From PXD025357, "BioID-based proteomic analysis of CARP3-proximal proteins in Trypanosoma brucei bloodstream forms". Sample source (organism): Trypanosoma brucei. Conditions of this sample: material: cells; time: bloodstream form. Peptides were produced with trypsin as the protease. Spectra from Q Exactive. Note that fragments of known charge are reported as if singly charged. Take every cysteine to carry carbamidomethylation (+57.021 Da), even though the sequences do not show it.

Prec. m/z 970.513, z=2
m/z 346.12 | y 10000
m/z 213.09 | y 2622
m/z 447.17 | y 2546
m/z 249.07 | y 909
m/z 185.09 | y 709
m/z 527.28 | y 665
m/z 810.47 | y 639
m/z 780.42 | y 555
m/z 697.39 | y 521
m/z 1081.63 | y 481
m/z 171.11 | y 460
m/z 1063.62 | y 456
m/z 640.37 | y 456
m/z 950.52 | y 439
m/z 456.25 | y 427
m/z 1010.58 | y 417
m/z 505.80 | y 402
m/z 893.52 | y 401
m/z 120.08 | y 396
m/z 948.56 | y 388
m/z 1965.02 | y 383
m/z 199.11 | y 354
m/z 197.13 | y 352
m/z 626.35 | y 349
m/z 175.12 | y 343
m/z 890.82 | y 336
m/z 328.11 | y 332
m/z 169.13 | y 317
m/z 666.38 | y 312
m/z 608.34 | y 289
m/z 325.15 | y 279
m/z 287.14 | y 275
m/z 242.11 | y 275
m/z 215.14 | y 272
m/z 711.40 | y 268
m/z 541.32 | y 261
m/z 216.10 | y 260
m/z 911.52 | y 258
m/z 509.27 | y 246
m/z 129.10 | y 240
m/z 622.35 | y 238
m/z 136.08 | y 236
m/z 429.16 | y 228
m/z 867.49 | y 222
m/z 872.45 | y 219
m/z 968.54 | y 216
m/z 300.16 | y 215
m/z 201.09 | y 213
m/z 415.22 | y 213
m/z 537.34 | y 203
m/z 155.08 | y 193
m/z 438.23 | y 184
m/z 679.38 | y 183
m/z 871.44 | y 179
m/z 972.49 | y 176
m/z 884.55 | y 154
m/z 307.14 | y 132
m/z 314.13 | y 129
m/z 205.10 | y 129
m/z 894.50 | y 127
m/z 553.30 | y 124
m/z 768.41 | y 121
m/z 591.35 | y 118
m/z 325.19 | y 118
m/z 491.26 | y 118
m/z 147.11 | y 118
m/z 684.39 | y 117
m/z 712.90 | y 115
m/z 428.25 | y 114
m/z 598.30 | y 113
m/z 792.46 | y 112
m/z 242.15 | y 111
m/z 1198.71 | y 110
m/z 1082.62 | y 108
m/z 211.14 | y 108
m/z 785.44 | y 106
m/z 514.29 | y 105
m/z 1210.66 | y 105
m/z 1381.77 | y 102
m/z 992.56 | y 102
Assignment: VAPGSTIALGTLVAEITPDD [secure]
Modifications: none
Calculated monoisotopic mass: 1939.0150 Da
Share of listed intensity explained: 71%
Bond coverage: 11 of 19
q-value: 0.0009
From protein: Acetyl-CoA carboxylase, putative (Tb08.10K10.720, Q57YR7)
Species: Trypanosoma brucei
Observed mass: 1939.011 Da
Stretches of unproven order: V1-A2, P3-G4, S5-I7, V13-I16
Annotation:
ion	m/z
internal PG	155.08
b2+	171.11
internal PD-CO	185.09
internal TI-H2O	197.13
internal TP	199.11
internal AE	201.09
internal PD	213.09
internal TI	215.14
internal PGS	242.11
internal ALG	242.15
y2+	249.07
internal VAE	300.16
internal TPD	314.13
b4+	325.19
y3-H2O+	328.11
y3+	346.12
internal AEIT	415.22
y4-H2O+	429.16
y4+	447.17
internal PGSTI	456.25
internal PGSTIA	527.28
b7-H2O+	608.34
b7+	626.35
b8-H2O+	679.38
b8+	697.39
b9-H2O+	792.46
b9+	810.47
b10+	867.49
b11-H2O+	950.52
b11+	968.54
y9+	972.49
b12-H2O+	1063.62
b12+	1081.63